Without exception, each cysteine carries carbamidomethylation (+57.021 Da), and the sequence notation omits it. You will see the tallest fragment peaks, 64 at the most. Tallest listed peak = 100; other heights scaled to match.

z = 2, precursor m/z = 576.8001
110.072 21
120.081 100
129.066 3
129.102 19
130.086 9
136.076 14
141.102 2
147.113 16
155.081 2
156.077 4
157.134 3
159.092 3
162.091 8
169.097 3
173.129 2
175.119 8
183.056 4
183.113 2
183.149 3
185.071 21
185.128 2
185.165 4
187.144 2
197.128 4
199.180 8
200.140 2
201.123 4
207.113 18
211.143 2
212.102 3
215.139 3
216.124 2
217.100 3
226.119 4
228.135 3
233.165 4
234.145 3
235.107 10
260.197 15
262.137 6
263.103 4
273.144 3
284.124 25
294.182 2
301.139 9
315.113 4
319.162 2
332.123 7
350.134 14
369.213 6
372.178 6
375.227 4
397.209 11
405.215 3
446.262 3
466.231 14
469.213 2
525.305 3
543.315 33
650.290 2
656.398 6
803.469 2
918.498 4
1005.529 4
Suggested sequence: FSDFLPADLK (confidence 99%)
Mods: none | Error: -0.5 ppm | Cleavages seen: 9 of 9 | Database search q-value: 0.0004 | Measured neutral mass: 1151.586 Da
Assigned peaks: immonium F (120.08) | y1-H2O (129.10) | y1-NH3 (130.09) | int. PA-CO (141.10) | y1 (147.11) | int. PA (169.10) | int. LP-CO (183.15) | a2 (207.11) | int. LP (211.14) | b2-H2O (217.10) | b2 (235.11) | y2 (260.20) | int. DF (263.10) | int. PAD (284.12) | b3-H2O (332.12) | b3 (350.13) | y3 (375.23) | int. LPAD (397.21) | y4 (446.26) | y5-H2O (525.31) | y5 (543.32) | y6 (656.40) | y7 (803.47) | y8 (918.50) | y9 (1005.53)

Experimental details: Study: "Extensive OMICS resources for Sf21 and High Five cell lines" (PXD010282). Species listed for the study: Spodoptera frugiperda and Trichoplusia ni. Sample details: strain: Sf21; material: cells; extract: tryptic peptides, high pH reversed-phase prefractionated; method: MaxQuant Andromeda peak list, HCD FTMS. Peptides were produced with trypsin as the protease. Fragment m/z values are singly charged equivalents where a charge could be assigned, and as recorded otherwise.